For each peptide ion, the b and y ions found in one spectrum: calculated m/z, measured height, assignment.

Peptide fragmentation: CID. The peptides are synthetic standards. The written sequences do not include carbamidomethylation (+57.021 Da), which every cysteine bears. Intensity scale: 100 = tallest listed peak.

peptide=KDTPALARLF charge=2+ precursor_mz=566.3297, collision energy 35
166.086 4 y1+
244.129 17 b2+
279.170 2 y2+
310.200 1 y5++
345.177 16 b3+
345.719 2 y6++
394.245 10 y7++
427.248 7 b8++
435.271 13 y3+
444.769 11 y8++
483.790 23 b9++
506.309 17 y4+
513.267 2 b5+
619.393 13 y5+
626.351 4 b6+
690.430 13 y6+
697.388 2 b7+
787.482 100 y7+
853.489 1 b8+
888.530 43 y8+
966.573 8 b9+
1003.557 44 y9+

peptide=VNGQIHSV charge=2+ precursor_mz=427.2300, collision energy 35
205.118 7 y2+
214.119 39 b2+
228.134 1 y4++
271.140 6 b3+
320.674 1 y6++
325.174 1 b6++
342.177 31 y3+
368.690 19 b7++
377.696 18 y7++
399.199 11 b4+
455.261 29 y4+
512.283 7 b5+
583.320 10 y5+
640.341 100 y6+
649.342 7 b6+
736.374 5 b7+
754.384 26 y7+

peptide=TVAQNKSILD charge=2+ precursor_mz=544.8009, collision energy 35
201.123 24 b2+
247.129 43 y2+
272.160 7 b3+
360.213 3 y3+
365.198 1 b7++
400.219 7 b4+
409.224 1 y7++
421.740 12 b8++
444.743 34 y8++
447.245 4 y4+
478.282 95 b9++
494.277 1 y9++
514.262 10 b5+
575.340 6 y5+
642.357 11 b6+
689.383 18 y6+
729.389 8 b7+
817.441 11 y7+
842.473 100 b8+
888.479 80 y8+
955.557 7 b9+

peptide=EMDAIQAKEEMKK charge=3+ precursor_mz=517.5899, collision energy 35
203.628 1 y3++
261.090 1 b2+
268.149 2 y4++
396.718 6 y6++
406.248 3 y3+
432.236 21 y7++
496.266 91 y8++
508.740 7 b9++
535.291 3 y4+
552.808 65 y9++
560.238 1 b5+
588.326 55 y10++
645.840 100 y11++
664.333 4 y5+
702.828 7 b12++
711.360 2 y12++

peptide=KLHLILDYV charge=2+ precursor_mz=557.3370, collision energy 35
281.150 13 y2+
303.210 6 b5++
379.245 3 b3+
417.266 6 b7++
492.329 10 b4+
498.797 100 b8++
509.261 10 y4+
605.413 19 b5+
622.345 3 y5+
718.497 13 b6+
735.429 3 y6+
833.524 23 b7+
872.488 3 y7+
996.588 10 b8+

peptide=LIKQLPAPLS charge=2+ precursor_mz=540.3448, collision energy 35
219.134 2 y2+
227.175 10 b2+
316.187 39 y3+
355.270 4 b3+
382.755 1 b7++
387.224 8 y4+
427.261 3 y8++
431.281 21 b8++
483.329 14 b4+
484.277 100 y5+
487.823 45 b9++
596.413 77 b5+
597.361 29 y6+
693.466 8 b6+
725.419 8 y7+
764.503 58 b7+
853.514 60 y8+
861.556 6 b8+

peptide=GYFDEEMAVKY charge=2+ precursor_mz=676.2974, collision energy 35
221.092 2 b2+
310.176 52 y2+
368.160 1 b3+
409.245 5 y3+
480.282 4 y4+
483.187 2 b4+
566.255 10 y9++
585.760 23 b10++
611.322 4 y5+
612.230 4 b5+
740.365 3 y6+
741.273 6 b6+
869.407 2 y7+
872.313 6 b7+
943.350 8 b8+
984.434 5 y8+
1042.419 100 b9+
1131.503 5 y9+
1170.514 21 b10+

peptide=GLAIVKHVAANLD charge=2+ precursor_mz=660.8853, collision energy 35
242.150 23 b3+
247.129 7 y2+
355.234 17 b4+
360.232 1 b7++
361.172 6 y3+
370.190 11 y7++
432.209 7 y4+
434.238 2 y8++
445.285 6 b9++
454.302 16 b5+
480.803 15 b10++
483.772 4 y9++
503.246 13 y5+
537.825 63 b11++
540.314 16 y10++
575.833 17 y11++
582.397 9 b6+
594.367 100 b12++
602.314 66 y6+
632.375 12 y12++
719.456 7 b7+
739.373 21 y7+
818.525 53 b8+
867.468 37 y8+
889.562 43 b9+
960.599 40 b10+
966.537 47 y9+
1074.642 20 b11+
1079.621 7 y10+
1150.658 3 y11+

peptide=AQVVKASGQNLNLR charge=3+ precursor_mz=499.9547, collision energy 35
200.103 11 b2+
299.171 4 b3+
402.246 4 y3+
492.267 1 b10++
515.330 2 y4+
548.809 1 b11++
550.812 3 y10++
600.346 18 y11++
629.373 3 y5+
649.881 100 y12++

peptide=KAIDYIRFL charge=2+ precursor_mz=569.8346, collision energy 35
200.139 6 b2+
279.170 6 y2+
296.160 6 b5++
313.223 10 b3+
428.250 43 b4+
430.753 16 b7++
435.271 22 y3+
470.269 2 y7++
504.287 20 b8++
548.355 34 y4+
591.314 7 b5+
704.398 9 b6+
711.419 100 y5+
826.446 74 y6+
860.499 6 b7+
939.530 77 y7+
1010.567 85 y8+

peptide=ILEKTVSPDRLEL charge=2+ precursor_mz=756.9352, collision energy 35
227.175 4 b2+
356.218 8 b3+
371.708 2 y6++
484.313 8 b4+
530.330 29 y4+
570.325 10 b10++
579.330 27 y10++
585.361 19 b5+
626.867 10 b11++
643.851 19 y11++
645.357 3 y5+
684.429 20 b6+
691.388 48 b12++
700.393 39 y12++
742.409 44 y6+
771.461 14 b7+
829.441 100 y7+
928.510 66 y8+
983.541 17 b9+
1029.557 98 y9+
1139.642 4 b10+
1157.652 12 y10+
1252.726 2 b11+
1286.695 10 y11+